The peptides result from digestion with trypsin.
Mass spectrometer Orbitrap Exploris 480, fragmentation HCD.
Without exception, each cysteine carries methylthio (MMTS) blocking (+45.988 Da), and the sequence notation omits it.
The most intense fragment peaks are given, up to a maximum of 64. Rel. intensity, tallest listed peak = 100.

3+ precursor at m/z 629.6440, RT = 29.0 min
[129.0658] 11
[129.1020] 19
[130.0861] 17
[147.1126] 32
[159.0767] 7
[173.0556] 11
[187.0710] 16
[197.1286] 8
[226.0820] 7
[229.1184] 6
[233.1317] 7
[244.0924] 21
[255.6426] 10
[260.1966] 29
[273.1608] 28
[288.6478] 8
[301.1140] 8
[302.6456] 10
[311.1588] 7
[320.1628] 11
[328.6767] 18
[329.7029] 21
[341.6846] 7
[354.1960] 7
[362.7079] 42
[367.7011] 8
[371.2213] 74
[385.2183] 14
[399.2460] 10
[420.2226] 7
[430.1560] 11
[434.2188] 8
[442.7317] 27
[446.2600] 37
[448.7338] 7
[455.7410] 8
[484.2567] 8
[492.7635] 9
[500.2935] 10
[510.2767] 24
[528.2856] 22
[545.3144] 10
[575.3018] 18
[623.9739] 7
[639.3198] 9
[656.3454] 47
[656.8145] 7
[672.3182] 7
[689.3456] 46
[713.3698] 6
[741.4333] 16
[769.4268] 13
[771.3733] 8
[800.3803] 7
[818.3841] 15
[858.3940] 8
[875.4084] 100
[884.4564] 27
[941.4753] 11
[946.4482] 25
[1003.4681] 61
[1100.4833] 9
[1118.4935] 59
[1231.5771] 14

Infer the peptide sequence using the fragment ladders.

A precursor at m/z 629.6440 with charge 3+ means a neutral mass of 1885.910 Da.

Here is the y series, read from the C-terminus and starting from water plus a proton (19.018):
y1 147.1126: +128.0948 = K
y2 260.1966: +113.0840 = L/I
y 446.2600: +186.0634 = a gap, perhaps W, or A + D, or E + G
y 575.3018: +129.0418 = E
y 689.3456: +114.0438 = N
y 818.3841: +129.0385 = E
y 875.4084: +57.0243 = G
y 946.4482: +71.0398 = A
y 1003.4681: +57.0199 = G
y 1118.4935: +115.0254 = D
y 1231.5771: +113.0836 = L/I
How far from the last y ion to MH+? 655.34 = an open gap

b ladder from the N-terminus, baseline proton = 1.007:
b 399.2460: +398.2387 = an open gap
b 528.2856: +129.0396 = E
b 656.3454: +128.0598 = Q
b 769.4268: +113.0814 = L/I
b 884.4564: +115.0296 = D
b 941.4753: +57.0189 = G

Combined: (398.2387 Da)EQLDGAGENE(186.0634 Da)LK. These steps give only the mass of each gap. Mass does not tell L from I, so L stands for either.

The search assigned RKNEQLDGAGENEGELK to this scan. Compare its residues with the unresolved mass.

398.2387 Da is RKN, whose residues add up to 398.239.
186.0634 Da is GE, whose residues add up to 186.064.
Whole peptide: calculated 1885.913 Da, measured 1885.910.

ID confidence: very high, 99%
Explained peaks: 129.0658 = internal GA; 129.1020 = y1-H2O+; 130.0861 = y1-NH3+; 147.1126 = y1+; 159.0767 = internal GE-CO; 173.0556 = internal DG; 187.0710 = internal GE; 226.0820 = internal NE-H2O; 229.1184 = internal LD; 244.0924 = internal NE; 255.6426 = b4-H2O++; 260.1966 = y2+; 301.1140 = internal GEN; 320.1628 = b5-NH3++; 328.6767 = b5++; 385.2183 = b6++; 399.2460 = b3+; 430.1560 = internal GENE; 434.2188 = b7-NH3++; 442.7317 = b7++; 446.2600 = y4+; 500.2935 = a4+; 510.2767 = b4-H2O+; 528.2856 = b4+; 575.3018 = y5+; 623.9739 = precursor-NH3+++; 639.3198 = b5-NH3+; 656.3454 = b5+; 656.8145 = b12++; 672.3182 = y6-NH3+; 689.3456 = y6+; 741.4333 = a6+; 769.4268 = b6+; 800.3803 = y7-H2O+; 818.3841 = y7+; 875.4084 = y8+; 884.4564 = b7+; 941.4753 = b8+; 946.4482 = y9+; 1003.4681 = y10+; 1100.4833 = y11-H2O+; 1118.4935 = y11+; 1231.5771 = y12+